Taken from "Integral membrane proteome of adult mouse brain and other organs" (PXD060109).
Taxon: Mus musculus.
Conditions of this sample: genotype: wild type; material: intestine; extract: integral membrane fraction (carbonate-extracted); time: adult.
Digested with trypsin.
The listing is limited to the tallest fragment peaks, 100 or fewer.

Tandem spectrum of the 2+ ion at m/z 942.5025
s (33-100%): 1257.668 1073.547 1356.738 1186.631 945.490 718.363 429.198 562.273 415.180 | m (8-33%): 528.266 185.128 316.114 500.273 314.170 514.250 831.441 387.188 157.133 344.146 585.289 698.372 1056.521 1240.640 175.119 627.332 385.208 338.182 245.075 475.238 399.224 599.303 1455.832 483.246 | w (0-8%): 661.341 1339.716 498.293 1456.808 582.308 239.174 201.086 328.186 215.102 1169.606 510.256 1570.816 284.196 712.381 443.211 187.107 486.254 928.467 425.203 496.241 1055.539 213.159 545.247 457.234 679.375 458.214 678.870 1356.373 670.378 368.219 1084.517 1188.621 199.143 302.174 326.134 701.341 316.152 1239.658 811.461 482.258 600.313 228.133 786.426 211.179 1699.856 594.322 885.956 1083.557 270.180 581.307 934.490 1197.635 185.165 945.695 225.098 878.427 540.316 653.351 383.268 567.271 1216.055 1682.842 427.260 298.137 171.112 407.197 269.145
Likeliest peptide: IAEDVVALQNLGVSHYR
Confidence: near certain, 99%
PTMs: none
Elemental formula: C83H134N24O26
Calculated monoisotopic mass: 1882.9901 Da
Mass error: +0.2 ppm
Explained intensity: 80%
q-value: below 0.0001
From protein: Lactase/phlorizin hydrolase (Lct, F8VPT3)
Position in protein: 1436-1452
Protein's organism: Mus musculus
Residues whose order the peaks leave open: none
Peak identities: a2 = 157.133 | internal VA = 171.112 | y1 = 175.119 | b2 = 185.128 | internal VS = 187.107 | internal VV = 199.143 | internal AE = 201.086 | internal DV = 215.102 | internal SH = 225.098 | internal NL = 228.133 | internal ED = 245.075 | internal VVA = 270.180 | internal VAL = 284.196 | b3 = 314.170 | internal AED = 316.114 | internal EDV-H2O = 326.134 | y2 = 338.182 | internal EDV = 344.146 | internal VVAL = 383.268 | internal DVVA = 385.208 | internal AEDV = 415.180 | b4 = 429.198 | internal EDVV = 443.211 | y3-NH3 = 458.214 | y3 = 475.238 | a5 = 500.273 | b5-H2O = 510.256 | b5 = 528.266 | y4-NH3 = 545.247 | y4 = 562.273 | b6 = 627.332 | y5 = 661.341 | a7 = 670.378 | y12²⁺ = 678.870 | y12²⁺ 13C = 679.375 | b7 = 698.372 | y6-NH3 = 701.341 | y6 = 718.363 | b8 = 811.461 | y7 = 831.441 | y16²⁺ = 885.956 | y8-NH3 = 928.467 | y8 = 945.490 | y9-H2O = 1055.539 | y9-NH3 = 1056.521 | y9 = 1073.547 | y10-NH3 = 1169.606 | y10 = 1186.631 | y11-H2O = 1239.658 | y11-NH3 = 1240.640 | y11 = 1257.668 | y12-NH3 = 1339.716 | y12 = 1356.738 | y15-NH3 = 1682.842